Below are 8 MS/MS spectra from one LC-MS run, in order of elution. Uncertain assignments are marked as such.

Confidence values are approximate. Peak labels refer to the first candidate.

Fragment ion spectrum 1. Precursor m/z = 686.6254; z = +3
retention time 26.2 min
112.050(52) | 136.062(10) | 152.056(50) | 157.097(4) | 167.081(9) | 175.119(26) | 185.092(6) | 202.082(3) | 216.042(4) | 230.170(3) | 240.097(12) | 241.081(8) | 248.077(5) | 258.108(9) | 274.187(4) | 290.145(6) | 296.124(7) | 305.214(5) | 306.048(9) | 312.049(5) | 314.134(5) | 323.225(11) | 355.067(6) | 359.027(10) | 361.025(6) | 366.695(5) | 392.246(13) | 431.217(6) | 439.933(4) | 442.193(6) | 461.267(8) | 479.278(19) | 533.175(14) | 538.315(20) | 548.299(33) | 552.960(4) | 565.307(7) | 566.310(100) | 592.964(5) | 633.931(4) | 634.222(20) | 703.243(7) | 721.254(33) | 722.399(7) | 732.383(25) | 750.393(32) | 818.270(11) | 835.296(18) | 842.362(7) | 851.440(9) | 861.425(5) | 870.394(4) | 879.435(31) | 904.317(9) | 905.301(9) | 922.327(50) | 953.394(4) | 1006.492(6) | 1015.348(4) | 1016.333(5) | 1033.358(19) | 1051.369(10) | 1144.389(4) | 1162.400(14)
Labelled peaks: 566.310 b3, 922.327 y7, 548.299 b3-H2O, 721.254 y5, 750.393 b5, 879.435 b6, 175.119 y1, 732.383 b5-H2O, 538.315 a3, 634.222 y4, 479.278 b2, 1033.358 y8-H2O, 835.296 y6, 533.175 y3, 1162.400 y9-NH3, 392.246 b1, 240.097 int. EQ-H2O, 818.270 y6-NH3, 1051.369 y8, 905.301 y7-NH3, 258.108 int. EQ, 167.081 int. SP-H2O, 904.317 y7-H2O, 851.440 a6, 461.267 b2-H2O, 296.124 int. PSE-H2O, 722.399 a5, 703.243 y5-H2O, 185.092 int. SP, 442.193 int. PSEQ, 290.145 y2, 861.425 b6-H2O, 305.214 whole tag, 314.134 int. PSE, 157.097 int. SP-CO, 216.042 Y(ph) immonium, 202.082 int. SN
Likeliest peptide: [+304.2071]-SSSPSEQESNSTY[+79.9663]DR
Confidence: very high
Elemental formula: C73[13C]7H126N21[15N]2O38P
Mass error: -0.2 ppm
Bonds covered: 13 of 14

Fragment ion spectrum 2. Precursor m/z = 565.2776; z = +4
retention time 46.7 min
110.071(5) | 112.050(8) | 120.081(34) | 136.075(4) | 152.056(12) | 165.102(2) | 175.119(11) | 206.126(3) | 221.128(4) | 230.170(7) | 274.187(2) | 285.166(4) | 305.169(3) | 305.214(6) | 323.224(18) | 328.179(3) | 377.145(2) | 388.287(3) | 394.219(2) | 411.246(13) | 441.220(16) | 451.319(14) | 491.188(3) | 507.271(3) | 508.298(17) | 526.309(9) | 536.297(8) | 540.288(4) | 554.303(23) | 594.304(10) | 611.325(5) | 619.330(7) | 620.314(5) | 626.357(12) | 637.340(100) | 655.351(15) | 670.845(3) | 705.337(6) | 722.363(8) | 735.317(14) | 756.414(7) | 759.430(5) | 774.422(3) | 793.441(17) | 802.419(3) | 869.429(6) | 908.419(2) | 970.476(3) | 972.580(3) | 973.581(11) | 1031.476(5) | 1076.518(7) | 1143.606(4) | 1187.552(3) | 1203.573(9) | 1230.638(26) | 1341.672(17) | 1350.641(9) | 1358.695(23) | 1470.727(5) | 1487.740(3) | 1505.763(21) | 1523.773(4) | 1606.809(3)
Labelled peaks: 637.340 y5, 120.081 F immonium, 554.303 b7-NH3²⁺, 411.246 y3, 175.119 y1, 619.330 y5-H2O, 305.214 whole tag, 110.071 H immonium, 620.314 y5-NH3, 540.288 y4, 1523.773 b11-H3PO4, 206.126 y3²⁺, 908.419 y8-H3PO4, 274.187 y2, 394.219 y3-NH3
Likeliest peptide: [+304.2071]-RQSSLTFQSS[+79.9663]DPEHVR
Confidence: low
Lower-ranked matches: [+304.2071]-RQSSLTFQS[+79.9663]SDPEHVR (very low); [+304.2071]-RQSSLT[+79.9663]FQSSDPEHVR (very low)

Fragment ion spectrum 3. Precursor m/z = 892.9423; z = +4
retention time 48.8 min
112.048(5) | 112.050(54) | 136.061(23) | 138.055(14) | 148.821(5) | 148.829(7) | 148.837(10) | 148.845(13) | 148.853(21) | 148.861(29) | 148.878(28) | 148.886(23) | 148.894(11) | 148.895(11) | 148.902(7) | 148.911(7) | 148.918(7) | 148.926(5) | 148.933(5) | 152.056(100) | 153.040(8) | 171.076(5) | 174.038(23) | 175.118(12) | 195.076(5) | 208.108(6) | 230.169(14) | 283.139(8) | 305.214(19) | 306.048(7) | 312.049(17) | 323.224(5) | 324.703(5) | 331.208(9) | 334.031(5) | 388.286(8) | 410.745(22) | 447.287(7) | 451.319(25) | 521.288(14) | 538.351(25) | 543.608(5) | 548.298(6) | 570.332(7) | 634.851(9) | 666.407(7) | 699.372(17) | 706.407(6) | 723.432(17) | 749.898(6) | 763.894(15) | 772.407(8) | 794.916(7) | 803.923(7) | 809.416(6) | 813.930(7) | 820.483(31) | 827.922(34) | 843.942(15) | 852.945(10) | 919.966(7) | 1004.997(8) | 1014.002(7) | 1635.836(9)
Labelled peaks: 827.922 b9²⁺, 820.483 y5, 451.319 y1, 538.351 y2, 410.745 y5²⁺, 305.214 whole tag, 723.432 y4, 699.372 b7²⁺, 763.894 b8²⁺, 521.288 b2, 634.851 b6²⁺, 283.139 int. PGQ, 1004.997 b13-H2O²⁺, 919.966 b11²⁺, 666.407 y3, 570.332 b5²⁺, 1014.002 b13²⁺, 706.407 y4-NH3, 324.703 y3-H2O²⁺
Likeliest peptide: [+304.2071]-TDGK[+304.2071]EEEEQPSTSATQSS[+79.9663]PAPGQSK[+304.2071]
Confidence: low
Lower-ranked matches: [+304.2071]-TDGK[+304.2071]EEEEQPSTSATQS[+79.9663]SPAPGQSK[+304.2071] (very low); [+304.2071]-TDGK[+304.2071]EEEEQPSTS[+79.9663]ATQSSPAPGQSK[+304.2071] (very low); [+304.2071]-TDGK[+304.2071]EEEEQPSTSAT[+79.9663]QSSPAPGQSK[+304.2071] (very low)

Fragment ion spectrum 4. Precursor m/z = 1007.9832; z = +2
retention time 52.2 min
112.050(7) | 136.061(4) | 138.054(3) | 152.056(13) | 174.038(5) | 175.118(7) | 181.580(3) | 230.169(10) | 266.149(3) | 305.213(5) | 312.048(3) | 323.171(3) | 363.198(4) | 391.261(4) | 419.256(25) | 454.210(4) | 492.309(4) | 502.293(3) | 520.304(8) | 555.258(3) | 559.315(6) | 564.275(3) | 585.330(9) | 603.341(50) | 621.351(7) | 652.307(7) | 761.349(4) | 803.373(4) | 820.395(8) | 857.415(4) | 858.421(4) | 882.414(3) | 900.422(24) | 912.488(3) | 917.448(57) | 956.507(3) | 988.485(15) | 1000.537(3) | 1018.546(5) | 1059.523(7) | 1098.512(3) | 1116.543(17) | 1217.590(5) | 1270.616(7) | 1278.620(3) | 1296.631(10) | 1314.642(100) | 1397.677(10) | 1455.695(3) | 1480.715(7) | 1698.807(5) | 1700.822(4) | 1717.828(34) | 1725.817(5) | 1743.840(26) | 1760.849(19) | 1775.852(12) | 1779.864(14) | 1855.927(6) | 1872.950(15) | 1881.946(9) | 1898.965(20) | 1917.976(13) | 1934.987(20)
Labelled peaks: 1314.642 y14, 917.448 y9, 603.341 b3-H3PO4, 419.256 b1, 900.422 y9-NH3, 1116.543 y12, 988.485 y10, 1296.631 y14-H2O, 1397.677 y15-H3PO4, 520.304 b2, 820.395 y8, 652.307 y6, 1059.523 y11, 175.118 y1, 1217.590 y13, 305.213 whole tag, 391.261 a1, 454.210 int. PPAGM, 803.373 y8-NH3, 492.309 a2, 363.198 y3, 502.293 b2-H2O, 266.149 int. APP, 555.258 int. PPAGMT, 1000.537 b8-H3PO4, 1098.512 b8, 323.171 int. PPAG
Likeliest peptide: [+304.2071]-NTT[+79.9663]PTGAAPPAGMTSTR
Confidence: very high
Elemental formula: C74[13C]7H137N22[15N]2O31PS
Mass error: +0.1 ppm
Bonds covered: 12 of 16

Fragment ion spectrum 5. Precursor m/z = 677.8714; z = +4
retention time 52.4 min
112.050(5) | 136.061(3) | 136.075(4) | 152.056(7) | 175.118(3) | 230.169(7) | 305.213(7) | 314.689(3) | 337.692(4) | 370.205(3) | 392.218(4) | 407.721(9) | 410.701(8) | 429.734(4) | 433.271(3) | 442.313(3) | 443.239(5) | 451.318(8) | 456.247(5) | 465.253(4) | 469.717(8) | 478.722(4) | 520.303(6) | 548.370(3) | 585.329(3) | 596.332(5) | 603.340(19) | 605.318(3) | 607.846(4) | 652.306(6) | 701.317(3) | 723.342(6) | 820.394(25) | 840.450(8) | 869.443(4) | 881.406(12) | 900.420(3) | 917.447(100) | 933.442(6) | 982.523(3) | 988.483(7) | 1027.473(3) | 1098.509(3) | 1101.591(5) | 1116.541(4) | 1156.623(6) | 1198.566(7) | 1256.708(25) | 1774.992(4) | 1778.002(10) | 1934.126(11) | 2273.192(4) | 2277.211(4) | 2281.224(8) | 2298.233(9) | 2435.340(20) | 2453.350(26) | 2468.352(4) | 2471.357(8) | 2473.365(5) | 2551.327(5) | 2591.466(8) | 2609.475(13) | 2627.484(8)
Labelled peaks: 451.318 y1, 305.213 whole tag, 520.303 b2, 136.075 Y immonium, 442.313 y2²⁺, 433.271 b1
Likeliest peptide: [+304.2071]-QSSS[+79.9663]PYEDK[+304.2071]DK[+304.2071]K[+304.2071]
Confidence: low
Lower-ranked matches: [+304.2071]-QSS[+79.9663]SPYEDK[+304.2071]DK[+304.2071]K[+304.2071] (very low); [+304.2071]-QSSSPY[+79.9663]EDK[+304.2071]DK[+304.2071]K[+304.2071] (very low)

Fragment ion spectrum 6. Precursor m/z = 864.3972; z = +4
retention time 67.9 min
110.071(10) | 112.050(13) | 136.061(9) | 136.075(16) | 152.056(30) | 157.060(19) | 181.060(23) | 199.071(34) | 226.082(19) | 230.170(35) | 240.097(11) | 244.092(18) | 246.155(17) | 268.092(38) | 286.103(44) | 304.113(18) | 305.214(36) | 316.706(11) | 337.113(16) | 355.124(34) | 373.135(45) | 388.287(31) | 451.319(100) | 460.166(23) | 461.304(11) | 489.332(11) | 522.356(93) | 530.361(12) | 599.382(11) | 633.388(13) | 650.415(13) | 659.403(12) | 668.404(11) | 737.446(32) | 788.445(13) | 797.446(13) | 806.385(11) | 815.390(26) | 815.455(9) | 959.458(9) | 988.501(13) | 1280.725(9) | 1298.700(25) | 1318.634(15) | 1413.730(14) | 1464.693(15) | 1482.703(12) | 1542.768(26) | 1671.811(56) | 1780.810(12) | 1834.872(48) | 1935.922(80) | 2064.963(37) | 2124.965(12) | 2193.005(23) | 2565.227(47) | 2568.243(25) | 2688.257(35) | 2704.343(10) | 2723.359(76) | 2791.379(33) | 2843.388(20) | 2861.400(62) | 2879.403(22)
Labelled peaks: 451.319 y1, 522.356 y2, 1671.811 y11, 1834.872 y12, 373.135 b4-H2O, 286.103 b3-H2O, 305.214 whole tag, 2688.257 y16-H2O, 199.071 b2-H2O, 737.446 y4, 1542.768 y10, 1298.700 y8, 460.166 b5-H2O, 2879.403 y19-H3PO4, 304.113 b3, 136.075 Y immonium, 1413.730 y9, 633.388 y3-NH3, 650.415 y3, 788.445 int. PK[+304.2071]EE, 659.403 int. PK[+304.2071]E, 959.458 y13-H3PO4²⁺
Likeliest peptide: [+42.0106]-SSSSSSSPK[+304.2071]EET[+79.9663]YEEDREFESQAK[+304.2071]
Confidence: low
Lower-ranked matches: [+42.0106]-SSSSSSS[+79.9663]PK[+304.2071]EETYEEDREFESQAK[+304.2071] (very low); [+42.0106]-SSSS[+79.9663]SSSPK[+304.2071]EETYEEDREFESQAK[+304.2071] (very low)

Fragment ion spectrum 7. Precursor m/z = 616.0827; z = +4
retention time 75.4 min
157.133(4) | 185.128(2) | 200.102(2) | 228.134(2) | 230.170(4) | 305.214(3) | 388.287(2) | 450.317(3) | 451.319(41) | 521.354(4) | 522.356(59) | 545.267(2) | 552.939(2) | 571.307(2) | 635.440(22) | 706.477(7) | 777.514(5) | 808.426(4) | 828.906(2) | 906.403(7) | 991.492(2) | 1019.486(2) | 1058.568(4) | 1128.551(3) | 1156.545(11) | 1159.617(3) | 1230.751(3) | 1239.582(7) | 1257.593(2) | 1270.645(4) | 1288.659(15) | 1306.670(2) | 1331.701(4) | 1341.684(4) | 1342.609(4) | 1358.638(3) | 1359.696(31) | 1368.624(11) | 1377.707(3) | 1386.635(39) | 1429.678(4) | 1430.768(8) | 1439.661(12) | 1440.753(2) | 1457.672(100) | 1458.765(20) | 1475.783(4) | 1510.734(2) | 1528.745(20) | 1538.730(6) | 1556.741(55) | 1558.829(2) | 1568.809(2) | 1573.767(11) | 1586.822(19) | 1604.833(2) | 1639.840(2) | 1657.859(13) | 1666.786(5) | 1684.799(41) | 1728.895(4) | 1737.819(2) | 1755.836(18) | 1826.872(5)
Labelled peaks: 1457.672 b9, 522.356 y2, 1556.741 b10, 1684.799 b11, 451.319 y1, 1386.635 b8, 1359.696 b9-H3PO4, 635.440 y3, 1458.765 b10-H3PO4, 1528.745 a10, 1586.822 b11-H3PO4, 1755.836 b12, 1288.659 b8-H3PO4, 1657.859 b12-H3PO4, 1439.661 b9-H2O, 1368.624 b8-H2O, 1156.545 b6, 706.477 y4, 906.403 b4, 1239.582 b7-H2O, 1538.730 b10-H2O, 1826.872 b13, 1666.786 b11-H2O, 777.514 y5, 1058.568 b6-H3PO4, 1728.895 b13-H3PO4, 1429.678 a9, 157.133 int. AL-CO, 808.426 b4-H3PO4, 305.214 whole tag, 1358.638 a8, 1159.617 b7-H3PO4, 1128.551 a6, 185.128 int. AL, 1737.819 b12-H2O, 200.102 int. QA, 1257.593 b7, 228.134 int. VQ, 991.492 a5, 1019.486 b5
Likeliest peptide: [+304.2071]-YRS[+79.9663]DIHTEAVQAALAK[+304.2071]
Confidence: very high
Elemental formula: C93[13C]14H176N25[15N]4O34P
Mass error: -0.3 ppm
Bonds covered: 12 of 15

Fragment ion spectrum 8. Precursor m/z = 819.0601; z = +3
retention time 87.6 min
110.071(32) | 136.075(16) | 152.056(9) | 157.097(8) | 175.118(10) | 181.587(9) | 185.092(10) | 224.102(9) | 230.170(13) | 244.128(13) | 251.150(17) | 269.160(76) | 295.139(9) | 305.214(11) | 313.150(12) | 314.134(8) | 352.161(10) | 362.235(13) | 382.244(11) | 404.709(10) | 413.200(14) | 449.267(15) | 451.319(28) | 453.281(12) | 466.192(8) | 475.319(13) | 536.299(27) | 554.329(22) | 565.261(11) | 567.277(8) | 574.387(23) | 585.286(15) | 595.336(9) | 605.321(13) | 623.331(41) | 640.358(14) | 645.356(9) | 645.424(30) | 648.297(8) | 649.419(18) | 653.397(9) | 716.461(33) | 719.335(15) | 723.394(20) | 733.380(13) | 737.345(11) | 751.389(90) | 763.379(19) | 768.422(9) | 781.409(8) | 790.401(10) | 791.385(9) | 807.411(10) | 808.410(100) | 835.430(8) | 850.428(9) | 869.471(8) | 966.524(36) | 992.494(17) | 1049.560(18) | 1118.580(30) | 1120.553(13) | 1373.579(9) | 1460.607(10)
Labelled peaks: 808.410 b6, 751.389 b5, 269.160 y2, 623.331 b4, 966.524 y9, 110.071 H immonium, 536.299 b3, 554.329 y5, 723.394 a5, 1049.560 y10-H3PO4, 992.494 b8, 251.150 y2-H2O, 585.286 int. PTDVTA, 449.267 b2, 413.200 int. PTDV, 733.380 b5-H2O, 605.321 b4-H2O, 1120.553 b9, 362.235 b1, 453.281 y4, 313.150 int. PSQ, 305.214 whole tag, 382.244 y3, 790.401 b6-H2O, 185.092 int. PS, 791.385 b6-NH3, 653.397 y6, 768.422 y7, 595.336 a4, 295.139 int. PSQ-H2O, 314.134 int. PTD, 157.097 int. PS-CO, 869.471 y8
Likeliest peptide: [+304.2071]-GSSSQGPSQTST[+79.9663]PTDVTAIHL
Confidence: moderate
Lower-ranked matches: [+304.2071]-GSSSQGPSQTS[+79.9663]TPTDVTAIHL (very low)

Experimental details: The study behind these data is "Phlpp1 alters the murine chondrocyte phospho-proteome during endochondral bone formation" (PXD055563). This sample is of Mus musculus origin. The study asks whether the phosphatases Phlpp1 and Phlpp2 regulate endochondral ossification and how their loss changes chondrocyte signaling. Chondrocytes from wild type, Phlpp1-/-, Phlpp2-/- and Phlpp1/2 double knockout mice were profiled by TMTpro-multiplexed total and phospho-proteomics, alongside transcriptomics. Sample details: material: chondrocytes; extract: phosphopeptide enriched (Fe-NTA); fraction: 01. Proteins were cut into peptides with trypsin. Spectra were acquired on Orbitrap Fusion Lumos.